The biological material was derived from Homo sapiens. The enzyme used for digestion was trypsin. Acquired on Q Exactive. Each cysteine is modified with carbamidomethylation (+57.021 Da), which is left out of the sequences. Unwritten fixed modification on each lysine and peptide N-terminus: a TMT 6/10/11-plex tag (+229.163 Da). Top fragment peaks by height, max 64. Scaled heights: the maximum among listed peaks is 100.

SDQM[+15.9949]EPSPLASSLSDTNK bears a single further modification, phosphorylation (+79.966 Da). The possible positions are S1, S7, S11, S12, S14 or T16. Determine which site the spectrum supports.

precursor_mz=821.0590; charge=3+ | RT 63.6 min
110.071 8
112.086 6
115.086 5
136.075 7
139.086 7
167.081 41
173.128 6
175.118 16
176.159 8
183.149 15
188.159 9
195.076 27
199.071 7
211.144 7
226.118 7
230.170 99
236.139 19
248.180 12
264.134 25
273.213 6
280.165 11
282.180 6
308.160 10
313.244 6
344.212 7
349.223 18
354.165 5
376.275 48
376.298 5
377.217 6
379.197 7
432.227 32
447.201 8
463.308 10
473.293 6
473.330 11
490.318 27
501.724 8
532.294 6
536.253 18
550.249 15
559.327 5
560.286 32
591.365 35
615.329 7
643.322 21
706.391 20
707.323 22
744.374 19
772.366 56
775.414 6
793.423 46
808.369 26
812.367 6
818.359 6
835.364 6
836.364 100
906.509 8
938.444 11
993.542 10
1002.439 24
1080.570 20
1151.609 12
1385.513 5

The modification is placed on S7, which gives SDQM[+15.9949]EPS[+79.9663]PLASSLSDTNK. With the modification on S7 there is a fit to y8 at 1080.570 and y9 at 1151.609; with it on S11 there is not. Fits S7, not S12: y7 at 993.542, y8 at 1080.570 and y9 at 1151.609. S7 accounts for b2 at 432.227, b3 at 560.286 and b5 at 836.364, which S1 cannot do.

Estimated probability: 99%
Peak identities:
| m/z | ion |
|---|---|
| 183.149 | int(PL-CO) |
| 211.144 | int(PL) |
| 230.170 | intact tag |
| 282.180 | int(PLA) |
| 376.275 | y1 |
| 432.227 | b2 |
| 473.293 | y2-NH3 |
| 490.318 | y2 |
| 532.294 | a3 |
| 560.286 | b3 |
| 591.365 | y3 |
| 643.322 | b4-CH4SO |
| 706.391 | y4 |
| 707.323 | b4 |
| 772.366 | b5-CH4SO |
| 775.414 | y5-H2O |
| 793.423 | y5 |
| 808.369 | a5 |
| 818.359 | b5-H2O |
| 836.364 | b5 |
| 906.509 | y6 |
| 993.542 | y7 |
| 1002.439 | b7-H3PO4 |
| 1080.570 | y8 |
| 1151.609 | y9 |